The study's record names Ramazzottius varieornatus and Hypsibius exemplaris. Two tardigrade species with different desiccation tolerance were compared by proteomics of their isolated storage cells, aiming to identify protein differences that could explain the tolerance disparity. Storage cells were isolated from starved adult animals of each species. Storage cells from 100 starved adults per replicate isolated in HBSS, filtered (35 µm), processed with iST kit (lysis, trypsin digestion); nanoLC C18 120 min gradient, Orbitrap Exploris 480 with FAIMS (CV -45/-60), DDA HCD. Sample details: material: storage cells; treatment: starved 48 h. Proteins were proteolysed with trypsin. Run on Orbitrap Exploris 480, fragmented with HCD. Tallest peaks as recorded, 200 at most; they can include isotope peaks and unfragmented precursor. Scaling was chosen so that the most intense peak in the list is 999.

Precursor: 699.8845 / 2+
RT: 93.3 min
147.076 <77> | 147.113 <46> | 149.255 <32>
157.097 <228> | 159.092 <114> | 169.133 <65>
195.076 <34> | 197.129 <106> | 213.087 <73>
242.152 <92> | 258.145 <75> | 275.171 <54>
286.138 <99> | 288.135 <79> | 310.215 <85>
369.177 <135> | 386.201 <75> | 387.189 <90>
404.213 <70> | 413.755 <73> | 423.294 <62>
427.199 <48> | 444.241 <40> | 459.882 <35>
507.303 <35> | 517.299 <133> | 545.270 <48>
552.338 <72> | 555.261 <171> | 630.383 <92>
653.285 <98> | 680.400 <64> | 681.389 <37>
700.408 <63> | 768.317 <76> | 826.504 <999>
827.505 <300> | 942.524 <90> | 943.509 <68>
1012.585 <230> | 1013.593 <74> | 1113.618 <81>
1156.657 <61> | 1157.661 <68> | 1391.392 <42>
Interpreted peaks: 147.11 is y1, 275.17 is y2, 404.21 is y3, 517.30 is y4, 630.38 is y5, 826.50 is y7, 413.76 is y7^2, 1012.59 is y8, 157.10 is b2, 286.14 is b3, 387.19 is b4, 386.20 is y3-18, 369.18 is b4-18, 555.26 is b5-18, 258.15 is a3, 169.13 is int(PV-28), 197.13 is int(PV), 288.14 is int(TW), 310.22 is int(PVI), 423.29 is int(PVIL), 552.34 is int(PVILE), 680.40 is int(PVILEQ), 159.09 is imm. W, 827.51 is y7 iso1, 1013.59 is y8 iso1
Top candidate: GVETWPVILEQK
Confidence in the match: 99%
PTMs: none
Formula: C65H103N15O19
Calculated mass: 1397.7555 Da
Error: -0.7 ppm
Matched intensity: 75%
Measured neutral mass: 1397.754 Da
Order taken from the database: G1-V2, P6-V7